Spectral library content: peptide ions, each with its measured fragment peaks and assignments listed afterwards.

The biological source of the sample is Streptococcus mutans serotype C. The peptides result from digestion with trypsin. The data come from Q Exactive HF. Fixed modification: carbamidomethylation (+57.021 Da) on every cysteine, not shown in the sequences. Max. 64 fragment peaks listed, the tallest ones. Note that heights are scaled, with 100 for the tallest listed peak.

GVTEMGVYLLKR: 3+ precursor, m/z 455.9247
101.071 5
102.056 13 Imm-E
104.053 25 Imm-M
110.072 16
120.081 60
129.102 100 a2
130.087 5
136.076 20 Imm-Y
140.071 5
141.102 3
143.117 5
147.113 14
157.097 13 b2
167.081 3
171.115 3
175.118 23 y1
185.092 6
188.075 3
189.069 5 int MG
197.130 3
201.123 4 int VT
203.103 25 int TE-CO
213.087 3 int TE-H2O
214.122 3
216.063 30
231.097 31 int TE
233.096 10 int EM-CO
235.108 25
240.133 3 b3-H2O
241.081 4
244.166 11
259.093 4
261.091 4 int EM
263.102 4
303.214 6 y2
303.662 17
345.225 5
346.729 4 y5++
370.128 3
416.298 16 y3
418.267 4
424.770 4 y7++
473.318 21
490.291 5 y8++
529.380 20 y4
534.295 9
586.400 17
647.378 13
692.447 34 y5
733.469 10
774.398 4
791.514 4 y6
848.537 33 y7
979.576 22 y8
Assignment confidence: 0.99

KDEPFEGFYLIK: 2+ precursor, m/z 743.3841
110.072 7
120.081 31 Imm-F
129.102 100 y1-H2O
130.086 32 y1-NH3
136.075 51 Imm-Y
143.118 7
147.112 53 y1
157.133 31
175.119 7
183.149 4
185.128 31
185.163 14
187.145 4
195.113 10
197.128 4
199.181 4
209.092 9
212.139 4
213.160 6
215.139 6
217.134 7
226.118 21 b2-H2O
227.102 10 b2-NH3
244.128 13 b2
254.151 4
260.196 30 y2
303.663 19
334.140 4 int FEG
355.160 21 b3-H2O
356.149 9 b3-NH3
368.160 10 int GFY
373.171 26 b3
373.281 10 y3
390.204 6
431.190 6 int PFEG
481.244 9 int GFYL
536.344 17 y4
550.336 7
578.260 11 int PFEGF
665.355 8
689.307 9
713.325 9
740.437 20 y6
741.311 14
746.339 9 b6
764.424 11
803.353 11 b7
826.409 9
854.405 15
869.479 15 y7
898.354 8
932.393 6
950.422 32 b8
967.480 4
985.390 4
997.419 10
1016.535 11 y8
1113.563 59
1114.603 26
1224.621 7 y10-H2O
1226.571 34 b10
1242.625 11 y10
1339.643 7 b11
1357.659 21 y11
Assignment confidence: 0.99

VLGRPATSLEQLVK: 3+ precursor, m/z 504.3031
110.072 6
120.081 17
129.066 7
129.102 36 y1-H2O
130.086 37 y1-NH3
136.076 26
147.113 58 y1
173.128 6
175.119 6
185.165 90 a2
197.105 14
197.126 13
213.159 18 b2
214.130 14 int GR
215.139 12
216.513 6
233.165 5
240.097 8 int EQ-H2O
242.150 7 int QL
246.181 33 y2
258.109 9 int EQ
258.142 11
276.163 12
327.213 12 int LGR
338.181 6
359.264 13 y3
371.191 8 int LEQ
406.718 16
423.225 21
463.259 8
470.743 11
483.270 9
487.324 10 y4
518.282 6
527.286 21
536.308 14
543.313 5 y10++
544.293 9
553.299 5
570.295 8
596.350 6
616.365 20 y5
649.874 100 y12++
683.381 19
706.416 74 y13++
729.460 9
730.347 16
764.444 8 b8-H2O
782.452 10 b8
796.464 11
812.424 24
816.478 8 y7
844.396 26
925.509 21
940.479 38
1025.571 20
1053.566 48
1085.617 19 y10
1124.634 12 a11
1138.648 12
1152.640 15 b11
1166.655 17
1237.718 6 a12
1265.714 11 b12
Assignment confidence: 0.99

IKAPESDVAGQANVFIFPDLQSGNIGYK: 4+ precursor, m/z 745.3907
213.087 41 int PD
217.134 7
226.118 8
228.134 9 int NI
233.165 16
242.185 10 b2
257.124 8 int AGQ
261.160 17 b5-H2O++
284.196 7
285.155 11 int ANV
303.659 9
310.175 10 y2
326.172 13 y6++
360.155 19 int FPD
361.193 9
367.197 30 y3
376.149 11
424.714 8 y8-H2O++
429.158 13 int PESD
454.230 15 int PDLQ
480.283 13 y4
541.265 8 int PDLQS
596.303 16 y11++
599.263 8 int PESDVA
634.320 8 y6-NH3
641.326 9 b13++
651.345 33 y6
669.835 8 y12++
670.328 9
690.859 12 b14++
727.357 7
738.378 100 y7
741.379 16 b7
759.415 8
764.388 10 b15++
840.450 14 b8
841.443 7
848.429 7 y8-H2O
849.416 26 y8-NH3
855.390 8
866.437 34 y8
888.457 8
911.487 10 b9
956.947 8
957.450 15
957.939 7
962.433 8
968.496 7 b10
979.521 18 y9
1030.515 7
1068.498 9
1078.526 8
1094.542 14 y10
1096.559 10 b11
1167.593 7 b12
1173.593 9 y11-H2O
1174.575 10 y11-NH3
1191.600 42 y11
1206.536 20
1235.604 10
1338.670 13 y12
1380.688 7 b14
1527.786 7 b15
1641.873 7
Assignment confidence: 0.90